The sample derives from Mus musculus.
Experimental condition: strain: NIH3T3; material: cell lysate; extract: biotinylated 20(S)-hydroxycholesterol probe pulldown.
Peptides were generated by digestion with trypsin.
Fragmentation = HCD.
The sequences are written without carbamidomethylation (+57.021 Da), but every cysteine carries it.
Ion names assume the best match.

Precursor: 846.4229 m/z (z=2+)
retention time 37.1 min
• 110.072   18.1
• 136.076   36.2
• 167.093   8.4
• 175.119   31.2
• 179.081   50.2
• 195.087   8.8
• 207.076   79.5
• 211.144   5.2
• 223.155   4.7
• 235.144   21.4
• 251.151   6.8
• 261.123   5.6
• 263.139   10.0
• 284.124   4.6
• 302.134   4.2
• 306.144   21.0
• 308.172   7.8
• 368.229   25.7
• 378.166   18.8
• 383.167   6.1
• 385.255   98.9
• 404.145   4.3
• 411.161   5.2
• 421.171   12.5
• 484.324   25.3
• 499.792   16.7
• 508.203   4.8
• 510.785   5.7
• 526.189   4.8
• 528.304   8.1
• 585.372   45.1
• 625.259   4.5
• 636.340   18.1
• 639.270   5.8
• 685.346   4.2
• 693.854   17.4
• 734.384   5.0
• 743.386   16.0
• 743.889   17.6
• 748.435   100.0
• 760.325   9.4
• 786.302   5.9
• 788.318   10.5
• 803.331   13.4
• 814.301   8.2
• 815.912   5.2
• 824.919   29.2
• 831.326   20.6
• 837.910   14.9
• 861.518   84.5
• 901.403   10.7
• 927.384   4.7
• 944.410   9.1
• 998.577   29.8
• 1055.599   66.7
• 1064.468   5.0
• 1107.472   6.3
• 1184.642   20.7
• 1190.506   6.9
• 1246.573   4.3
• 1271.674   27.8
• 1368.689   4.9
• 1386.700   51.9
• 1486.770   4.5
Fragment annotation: 110.072 (imm. H), 136.076 (imm. Y), 175.119 (y_1), 368.229 (y_3-17), 383.167 (a_4), 385.255 (y_3), 411.161 (b_4), 421.171 (internal FADS), 484.324 (y_4), 585.372 (y_5), 803.331 (a_8), 831.326 (b_8), 837.910 (p-17(2+)), 861.518 (y_7), 1107.472 (b_10), 1190.506 (b_11-18)
Best candidate: GDHTFADSYITVLPR
Estimated confidence: leaning, 65%
Could also be: GDHTFADSIYTVLPR (doubtful, 20%)
The peaks leave doubt about the order of one residue pair.
Observed mass: 1690.831 Da